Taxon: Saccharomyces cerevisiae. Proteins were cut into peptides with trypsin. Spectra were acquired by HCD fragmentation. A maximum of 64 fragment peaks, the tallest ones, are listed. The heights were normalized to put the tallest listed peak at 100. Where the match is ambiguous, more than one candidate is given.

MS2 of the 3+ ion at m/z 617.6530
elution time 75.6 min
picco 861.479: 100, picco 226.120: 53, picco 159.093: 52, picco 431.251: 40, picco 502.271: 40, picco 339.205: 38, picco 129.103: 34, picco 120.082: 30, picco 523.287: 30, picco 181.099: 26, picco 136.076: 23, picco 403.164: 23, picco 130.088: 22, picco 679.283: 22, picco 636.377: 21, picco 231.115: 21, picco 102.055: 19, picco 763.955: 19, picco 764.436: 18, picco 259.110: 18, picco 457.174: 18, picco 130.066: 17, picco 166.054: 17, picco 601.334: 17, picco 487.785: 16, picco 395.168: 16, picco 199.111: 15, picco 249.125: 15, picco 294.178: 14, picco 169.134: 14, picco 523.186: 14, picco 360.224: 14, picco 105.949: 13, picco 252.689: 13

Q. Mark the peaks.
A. y3 at 360.224; y4 at 523.287; y5 at 636.377; y6 at 764.436; y7 at 861.479; y7++ at 431.251; y8++ at 487.785; b5 at 679.283; y1-H2O at 129.103; y1-NH3 at 130.088; b2-H2O at 259.110; a1 at 102.055; a2 at 249.125; int PQ at 226.120; int IPQ at 339.205; int SEW at 403.164; int PQLY at 502.271; int PQLYV at 601.334; F immonium at 120.082; Y immonium at 136.076; W immonium at 159.093

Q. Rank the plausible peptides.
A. EFSEWPTIPQLYVNK
Confidence: high

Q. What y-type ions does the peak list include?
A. y3, y4, y5, y6, y7 and y8.

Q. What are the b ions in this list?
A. b5.